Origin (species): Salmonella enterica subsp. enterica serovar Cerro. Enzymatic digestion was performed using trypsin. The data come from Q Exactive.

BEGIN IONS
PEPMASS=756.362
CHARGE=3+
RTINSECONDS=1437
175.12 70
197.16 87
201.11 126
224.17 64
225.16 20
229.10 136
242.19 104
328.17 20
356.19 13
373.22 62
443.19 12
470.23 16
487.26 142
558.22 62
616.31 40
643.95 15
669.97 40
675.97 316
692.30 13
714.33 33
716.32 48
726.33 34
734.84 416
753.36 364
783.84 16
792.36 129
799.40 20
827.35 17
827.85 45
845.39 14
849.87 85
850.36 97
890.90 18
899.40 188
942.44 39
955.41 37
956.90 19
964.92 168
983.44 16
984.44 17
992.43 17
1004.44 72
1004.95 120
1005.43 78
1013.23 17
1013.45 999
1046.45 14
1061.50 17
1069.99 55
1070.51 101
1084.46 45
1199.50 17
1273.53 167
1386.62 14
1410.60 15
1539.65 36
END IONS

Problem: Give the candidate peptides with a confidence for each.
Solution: KLPMVDDLRDESDHENPTR
Assignment confidence: 99%

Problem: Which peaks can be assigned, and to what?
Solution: 175.12 y1 | 201.11 PM-28 internal | 224.17 b2-18 | 225.16 b2-17 | 229.10 PM internal | 242.19 b2 | 328.17 PMV internal | 356.19 y3-17 | 373.22 y3 | 443.19 PMVD internal | 470.23 y4-17 | 487.26 y4 | 558.22 PMVDD internal | 616.31 y5 | 675.97 y17^3 | 726.33 y12-17^2 | 734.84 y12^2 | 753.36 y6 | 783.84 y13-17^2 | 792.36 y13^2 | 799.40 b7 | 849.87 y14^2 | 850.36 y14^2 isotope | 899.40 y15^2 | 955.41 y8 | 964.92 y16^2 | 1004.44 y17-18^2 | 1004.95 y17-17^2 | 1013.45 y17^2 | 1069.99 y18^2 | 1084.46 y9 | 1199.50 y10